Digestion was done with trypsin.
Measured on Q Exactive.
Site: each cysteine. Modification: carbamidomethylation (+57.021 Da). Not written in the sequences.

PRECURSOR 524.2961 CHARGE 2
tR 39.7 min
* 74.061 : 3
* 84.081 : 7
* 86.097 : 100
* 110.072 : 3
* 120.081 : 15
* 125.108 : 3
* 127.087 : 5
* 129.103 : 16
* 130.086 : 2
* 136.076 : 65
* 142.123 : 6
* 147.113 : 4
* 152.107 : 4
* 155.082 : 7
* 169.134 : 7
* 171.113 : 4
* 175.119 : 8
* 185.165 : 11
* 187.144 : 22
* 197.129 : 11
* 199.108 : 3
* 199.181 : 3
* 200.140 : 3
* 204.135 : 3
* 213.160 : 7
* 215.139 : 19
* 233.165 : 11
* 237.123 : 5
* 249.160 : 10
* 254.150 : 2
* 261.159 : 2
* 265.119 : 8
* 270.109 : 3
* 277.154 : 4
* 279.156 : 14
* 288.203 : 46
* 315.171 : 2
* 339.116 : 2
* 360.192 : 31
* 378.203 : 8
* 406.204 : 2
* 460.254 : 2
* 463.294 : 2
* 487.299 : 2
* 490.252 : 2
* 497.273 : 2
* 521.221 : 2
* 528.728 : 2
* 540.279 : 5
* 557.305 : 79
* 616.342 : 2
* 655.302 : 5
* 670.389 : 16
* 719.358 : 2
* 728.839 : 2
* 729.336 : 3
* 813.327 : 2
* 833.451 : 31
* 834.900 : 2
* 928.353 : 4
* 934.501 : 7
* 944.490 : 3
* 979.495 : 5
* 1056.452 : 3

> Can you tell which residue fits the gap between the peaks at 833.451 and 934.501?
Spacing 101.050 -> threonine (T), residue mass 101.048.

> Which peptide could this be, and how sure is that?
1) LTYLPGDLR - 99%

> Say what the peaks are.
175.119  y1
288.203  y2
460.254  y4
557.305  y5
279.156  y5++
670.389  y6
833.451  y7
934.501  y8
215.139  b2
378.203  b3
540.279  y5-NH3
197.129  b2-H2O
360.192  b3-H2O
187.144  a2
127.087  int. PG-CO
155.082  int. PG
237.123  int. TY-CO
249.160  int. YL-CO
265.119  int. TY
270.109  int. PGD
277.154  int. YL
74.061  immonium T
86.097  immonium L/I
136.076  immonium Y

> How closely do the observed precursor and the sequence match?
The computed m/z is 524.2953; the error is therefore +1.5 ppm.

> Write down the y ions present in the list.
y1, y2, y4, y5, y6, y7 and y8.

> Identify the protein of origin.
Uncharacterized protein (GPY51_18235, A0A6L9JSF8), residues 43 to 51.